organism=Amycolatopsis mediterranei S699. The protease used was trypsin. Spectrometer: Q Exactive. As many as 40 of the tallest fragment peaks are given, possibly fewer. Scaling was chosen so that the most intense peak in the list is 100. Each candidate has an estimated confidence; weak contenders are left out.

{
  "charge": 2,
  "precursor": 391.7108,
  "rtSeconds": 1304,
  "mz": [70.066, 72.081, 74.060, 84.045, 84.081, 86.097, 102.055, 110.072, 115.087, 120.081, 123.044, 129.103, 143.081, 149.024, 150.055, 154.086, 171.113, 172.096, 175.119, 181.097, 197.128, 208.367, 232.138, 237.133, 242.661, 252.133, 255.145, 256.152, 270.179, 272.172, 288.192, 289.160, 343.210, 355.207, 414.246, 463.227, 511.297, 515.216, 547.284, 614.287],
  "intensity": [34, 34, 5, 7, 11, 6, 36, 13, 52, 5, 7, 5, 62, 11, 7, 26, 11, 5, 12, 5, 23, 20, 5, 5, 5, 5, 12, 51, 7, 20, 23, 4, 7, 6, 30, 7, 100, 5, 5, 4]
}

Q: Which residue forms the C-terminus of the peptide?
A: R, arginine.

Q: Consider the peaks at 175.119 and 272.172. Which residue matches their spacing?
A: Peak-to-peak difference 97.053; matches proline (P), residue mass 97.053.

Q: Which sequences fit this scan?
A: AAEPAAPR - 99%

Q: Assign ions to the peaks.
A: y5+ = 511.30, b2+ = 143.08, a2+ = 115.09, y5++ = 256.15, imm(E) = 102.06, imm(P) = 70.07, y4+ = 414.25, y2+ = 272.17, y1+ = 175.12, y2-NH3+ = 255.15, y3+ = 343.21, imm(E-H2O) = 84.05

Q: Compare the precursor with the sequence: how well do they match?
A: The computed m/z is 391.7114; the error is therefore -1.5 ppm.

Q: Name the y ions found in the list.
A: y1, y2, y3, y4 and y5.